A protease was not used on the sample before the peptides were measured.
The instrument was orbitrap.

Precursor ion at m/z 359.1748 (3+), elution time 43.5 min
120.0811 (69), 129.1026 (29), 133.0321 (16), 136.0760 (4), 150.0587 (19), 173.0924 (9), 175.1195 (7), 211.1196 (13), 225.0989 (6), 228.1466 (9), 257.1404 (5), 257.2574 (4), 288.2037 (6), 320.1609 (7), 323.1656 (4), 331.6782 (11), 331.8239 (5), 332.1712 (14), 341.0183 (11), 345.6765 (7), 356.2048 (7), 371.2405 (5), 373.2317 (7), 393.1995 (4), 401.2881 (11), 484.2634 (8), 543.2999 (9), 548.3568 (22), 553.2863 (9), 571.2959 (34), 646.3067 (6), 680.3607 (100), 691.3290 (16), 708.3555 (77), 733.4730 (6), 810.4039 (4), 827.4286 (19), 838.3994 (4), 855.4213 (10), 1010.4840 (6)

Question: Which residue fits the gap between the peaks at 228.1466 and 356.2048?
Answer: The separation is 128.0582, consistent with glutamine (Q) at residue mass 128.0586.

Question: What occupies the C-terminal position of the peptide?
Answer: M, that is, methionine.

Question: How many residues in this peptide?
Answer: Its length is 9 residues.

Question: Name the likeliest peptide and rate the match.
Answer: ARQQSHFAM
Certainty: secure, 99%

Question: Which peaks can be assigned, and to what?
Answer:
y1: 150.06
b2: 228.15
b3: 356.20
b4: 484.26
b5: 571.30
b6: 708.36
b7: 855.42
b2-NH3: 211.12
b5-H2O: 553.29
b6-NH3: 691.33
b6-H2O²⁺: 345.68
b7-NH3: 838.40
a5: 543.30
a6: 680.36
a7: 827.43
internal SH: 225.10
F immonium: 120.08

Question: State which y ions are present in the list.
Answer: y1.